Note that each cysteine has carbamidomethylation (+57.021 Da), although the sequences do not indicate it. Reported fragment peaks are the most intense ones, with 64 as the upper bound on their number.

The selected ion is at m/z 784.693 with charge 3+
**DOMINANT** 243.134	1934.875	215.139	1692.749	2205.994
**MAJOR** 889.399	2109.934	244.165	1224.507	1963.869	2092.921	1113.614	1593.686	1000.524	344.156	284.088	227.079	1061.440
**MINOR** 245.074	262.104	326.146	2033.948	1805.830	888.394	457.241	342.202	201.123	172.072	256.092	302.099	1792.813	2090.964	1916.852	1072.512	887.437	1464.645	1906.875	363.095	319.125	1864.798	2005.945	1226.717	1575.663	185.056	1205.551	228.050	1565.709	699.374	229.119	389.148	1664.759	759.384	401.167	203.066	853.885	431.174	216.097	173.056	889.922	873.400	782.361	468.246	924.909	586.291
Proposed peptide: LEVTDDDFKRPTECVEVGNE - highly likely
Theoretical neutral mass: 2351.0587 Da
Intensity explained: 44%
Bonds covered: 7 of 19
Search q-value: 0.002
Residues the ladder does not order: L1-E2, T4-C14, N19-E20
Fragment annotation:
| m/z | ion |
|---|---|
| 262.104 | y2 |
| 319.125 | y3 |
| 2109.934 | y18 |
| 243.134 | b2 |
| 342.202 | b3 |
| 853.885 | b14^2 |
| 1805.830 | b15 |
| 1934.875 | b16 |
| 2033.948 | b17 |
| 2090.964 | b18 |
| 245.074 | y2-17 |
| 302.099 | y3-17 |
| 401.167 | y4-17 |
| 2092.921 | y18-17 |
| 1916.852 | b16-18 |
| 215.139 | a2 |
| 1906.875 | a16 |
| 2005.945 | a17 |
| 172.072 | internal GN |
| 201.123 | internal VT |
| 229.119 | internal EV |
| 389.148 | internal ECV |
| 431.174 | internal VTDD |

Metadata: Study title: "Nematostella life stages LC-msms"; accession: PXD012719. Source species: Nematostella vectensis. Peptides were generated by digestion with trypsin. MS/MS acquired on Q Exactive. Multiply charged fragments may be listed at their singly charged m/z, since the data were charge-deconvoluted.